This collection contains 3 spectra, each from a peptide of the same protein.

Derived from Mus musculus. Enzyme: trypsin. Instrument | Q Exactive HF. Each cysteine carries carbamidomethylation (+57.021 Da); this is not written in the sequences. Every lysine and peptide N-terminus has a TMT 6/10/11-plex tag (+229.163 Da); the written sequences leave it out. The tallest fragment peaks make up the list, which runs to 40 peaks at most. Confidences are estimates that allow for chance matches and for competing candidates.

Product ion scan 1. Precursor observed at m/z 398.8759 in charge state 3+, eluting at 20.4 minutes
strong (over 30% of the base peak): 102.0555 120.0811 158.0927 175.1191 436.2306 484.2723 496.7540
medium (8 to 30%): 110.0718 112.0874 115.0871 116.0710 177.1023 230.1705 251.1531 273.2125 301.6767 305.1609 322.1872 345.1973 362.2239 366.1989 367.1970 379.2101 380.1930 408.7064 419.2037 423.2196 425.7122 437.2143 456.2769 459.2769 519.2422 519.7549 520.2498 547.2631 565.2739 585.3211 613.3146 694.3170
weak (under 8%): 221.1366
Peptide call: DREEGGFR
Confidence: 0.99
Peak labels: 102.0555: imm. E | 112.0874: imm. R-NH3 | 120.0811: imm. F | 158.0927: y1-NH3 | 175.1191: y1 | 230.1705: cleaved tag | 251.1531: b2(2+) | 305.1609: y2-NH3 | 322.1872: y2 | 345.1973: b1 | 379.2101: y3 | 380.1930: b4(2+) | 408.7064: b5(2+) | 419.2037: y4-NH3 | 425.7122: y7(2+) | 436.2306: y4 | 437.2143: b6(2+) | 484.2723: b2-NH3 | 547.2631: y5-H2O | 565.2739: y5 | 613.3146: b3-NH3 | 694.3170: y6

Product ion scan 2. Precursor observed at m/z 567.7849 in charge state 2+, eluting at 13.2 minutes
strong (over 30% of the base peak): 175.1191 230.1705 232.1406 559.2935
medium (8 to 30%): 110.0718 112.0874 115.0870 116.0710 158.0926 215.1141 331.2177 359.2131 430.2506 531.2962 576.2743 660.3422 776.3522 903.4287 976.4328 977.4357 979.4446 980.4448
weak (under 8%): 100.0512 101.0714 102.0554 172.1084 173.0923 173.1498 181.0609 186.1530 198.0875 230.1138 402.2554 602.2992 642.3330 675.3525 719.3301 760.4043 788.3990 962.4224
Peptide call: EAETQDGR
Confidence: 0.99
Peak labels: 101.0714: imm. Q | 102.0554: imm. E | 112.0874: imm. R-NH3 | 158.0926: y1-NH3 | 175.1191: y1 | 215.1141: y2-NH3 | 230.1138: internal TQ | 230.1705: cleaved tag | 232.1406: y2 | 331.2177: a1 | 359.2131: b1 | 402.2554: a2 | 430.2506: b2 | 531.2962: a3 | 559.2935: b3 | 576.2743: y5 | 642.3330: b4-H2O | 660.3422: b4 | 760.4043: a5 | 776.3522: y7 | 788.3990: b5 | 903.4287: b6

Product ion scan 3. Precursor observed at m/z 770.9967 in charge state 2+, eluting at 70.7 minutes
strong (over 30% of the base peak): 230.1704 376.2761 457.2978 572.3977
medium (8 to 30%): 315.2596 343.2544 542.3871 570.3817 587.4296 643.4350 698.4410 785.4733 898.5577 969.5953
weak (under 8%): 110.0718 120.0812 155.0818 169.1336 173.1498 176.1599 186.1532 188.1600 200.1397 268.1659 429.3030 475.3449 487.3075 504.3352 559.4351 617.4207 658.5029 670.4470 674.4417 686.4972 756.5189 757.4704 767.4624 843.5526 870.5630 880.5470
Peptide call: LNIQSLAPVK
Confidence: 0.99
Peak labels: 230.1704: cleaved tag | 268.1659: internal APV | 315.2596: a1 | 343.2544: b1 | 376.2761: y1 | 429.3030: a2 | 457.2978: b2 | 475.3449: y2 | 542.3871: a3 | 570.3817: b3 | 572.3977: y3 | 643.4350: y4 | 670.4470: a4 | 698.4410: b4 | 756.5189: y5 | 767.4624: b5-H2O | 785.4733: b5 | 843.5526: y6 | 870.5630: a6 | 880.5470: b6-H2O | 898.5577: b6 | 969.5953: b7

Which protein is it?
Periaxin (Prx, O55103).

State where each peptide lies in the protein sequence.
LNIQSLAPVK (127-136), EAETQDGR (1019-1026), DREEGGFR (1357-1364).

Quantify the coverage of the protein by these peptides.
Of the 1391 residues in the protein, the peptides cover 26, or 2%.